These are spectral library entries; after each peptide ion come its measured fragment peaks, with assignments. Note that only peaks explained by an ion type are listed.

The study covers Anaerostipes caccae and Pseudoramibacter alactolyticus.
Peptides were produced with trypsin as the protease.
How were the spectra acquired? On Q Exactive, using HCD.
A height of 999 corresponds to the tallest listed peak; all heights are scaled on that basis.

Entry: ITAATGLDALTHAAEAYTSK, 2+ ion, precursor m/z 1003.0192
147.112 498 y1
187.144 270 a2
197.129 814 b2-H2O
215.138 601 b2
244.129 441 internal TAA
268.165 677 b3-H2O
286.178 345 b3
335.193 649 y3
498.257 341 y4
743.395 654 b8
769.372 531 y7
895.938 577 y18++
977.476 902 y9
994.016 499 prec-H2O++
1078.514 999 y10
1191.601 603 y11
1262.630 498 y12
1377.659 934 y13
1547.773 909 y15
1648.802 872 y16
1772.898 472 y18-H2O
How sure: near certain, 99%